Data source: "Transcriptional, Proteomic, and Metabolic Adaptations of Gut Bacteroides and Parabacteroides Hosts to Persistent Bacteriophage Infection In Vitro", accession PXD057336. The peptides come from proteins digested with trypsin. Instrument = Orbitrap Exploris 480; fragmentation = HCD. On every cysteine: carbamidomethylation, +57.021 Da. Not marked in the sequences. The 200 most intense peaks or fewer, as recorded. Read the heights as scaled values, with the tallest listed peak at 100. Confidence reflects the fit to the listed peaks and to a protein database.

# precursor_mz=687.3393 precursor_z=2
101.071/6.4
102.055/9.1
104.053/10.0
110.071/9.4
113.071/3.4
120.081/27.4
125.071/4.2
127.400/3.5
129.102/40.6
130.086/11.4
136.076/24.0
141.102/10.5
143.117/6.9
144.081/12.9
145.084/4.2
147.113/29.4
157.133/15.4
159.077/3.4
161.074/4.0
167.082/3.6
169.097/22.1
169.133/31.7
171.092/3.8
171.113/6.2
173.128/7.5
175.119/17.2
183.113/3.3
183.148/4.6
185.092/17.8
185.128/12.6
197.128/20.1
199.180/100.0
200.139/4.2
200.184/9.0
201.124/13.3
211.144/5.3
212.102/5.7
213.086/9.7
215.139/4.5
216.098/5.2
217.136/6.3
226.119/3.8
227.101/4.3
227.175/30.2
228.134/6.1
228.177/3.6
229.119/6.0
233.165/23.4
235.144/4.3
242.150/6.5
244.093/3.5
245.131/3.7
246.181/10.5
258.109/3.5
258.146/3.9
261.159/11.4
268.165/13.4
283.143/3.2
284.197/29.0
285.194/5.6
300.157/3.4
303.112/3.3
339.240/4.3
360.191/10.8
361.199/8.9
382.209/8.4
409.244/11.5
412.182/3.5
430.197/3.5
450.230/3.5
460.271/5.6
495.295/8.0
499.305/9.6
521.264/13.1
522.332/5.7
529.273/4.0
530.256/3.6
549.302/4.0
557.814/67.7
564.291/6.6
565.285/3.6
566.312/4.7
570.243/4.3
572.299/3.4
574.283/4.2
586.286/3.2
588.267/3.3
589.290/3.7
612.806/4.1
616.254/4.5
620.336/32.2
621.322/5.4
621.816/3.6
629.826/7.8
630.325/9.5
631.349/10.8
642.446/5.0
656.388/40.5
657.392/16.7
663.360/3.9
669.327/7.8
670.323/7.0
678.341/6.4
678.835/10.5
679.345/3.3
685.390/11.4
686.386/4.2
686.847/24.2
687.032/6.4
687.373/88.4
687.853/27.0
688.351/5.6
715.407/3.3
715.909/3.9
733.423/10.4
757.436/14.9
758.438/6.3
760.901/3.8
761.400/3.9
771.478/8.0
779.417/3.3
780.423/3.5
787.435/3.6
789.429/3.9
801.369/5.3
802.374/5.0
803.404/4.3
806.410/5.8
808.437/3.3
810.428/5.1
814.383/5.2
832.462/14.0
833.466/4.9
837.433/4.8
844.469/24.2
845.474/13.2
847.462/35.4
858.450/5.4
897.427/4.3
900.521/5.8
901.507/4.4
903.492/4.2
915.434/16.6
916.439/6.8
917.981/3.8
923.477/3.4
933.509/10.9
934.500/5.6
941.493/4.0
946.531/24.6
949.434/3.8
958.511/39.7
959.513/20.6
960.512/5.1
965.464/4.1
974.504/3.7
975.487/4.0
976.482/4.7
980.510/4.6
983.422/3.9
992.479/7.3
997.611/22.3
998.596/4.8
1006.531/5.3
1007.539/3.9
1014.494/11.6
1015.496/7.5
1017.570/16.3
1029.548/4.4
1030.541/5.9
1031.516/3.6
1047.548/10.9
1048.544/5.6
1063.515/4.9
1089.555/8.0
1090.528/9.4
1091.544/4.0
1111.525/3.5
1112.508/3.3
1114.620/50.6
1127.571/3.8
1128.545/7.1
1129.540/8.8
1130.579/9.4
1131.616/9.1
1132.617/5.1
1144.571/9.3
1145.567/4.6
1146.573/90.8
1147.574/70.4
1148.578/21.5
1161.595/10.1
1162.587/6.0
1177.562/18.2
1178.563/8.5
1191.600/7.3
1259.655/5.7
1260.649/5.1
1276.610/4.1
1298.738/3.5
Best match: DPNNTFYLYVK
Est. probability: 0.99
Not ruled out: none found
Monoisotopic mass: 1372.6663 Da | Mass error: -1.7 ppm | Bonds covered: 10 of 10 | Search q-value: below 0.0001 | Measured neutral mass: 1372.664 Da
Fragment annotation: y1 (147.113), y2 (246.181), y3 (409.244), y4 (522.332), y5 (685.390), y6 (832.462), y7 (933.509), y8 (1047.548), y9 (1161.595), y10++ (629.826), b2 (213.086), y1-H2O (129.102), y1-NH3 (130.086), y8-H2O (1029.548), y9-NH3 (1144.571), y9-H2O++ (572.299), y10-NH3++ (621.322), a2 (185.092), p-H2O++ (678.341), p-NH3++ (678.835), imm F (120.081), imm Y (136.076), y10++ isotope (630.325), y6 isotope (833.466), y8 isotope (1048.544), y9-NH3 isotope (1145.567)
Likely interfering peptide: IIGMNSTPVVWR (2+, m/z 686.88): y1 (175.119), b2 (227.175), b3 (284.197), y2 (361.199), y5 (656.388), y6 (757.436), y7 (844.469), y8 (958.511), y9 (1089.555), y10 (1146.573), y11 (1259.655)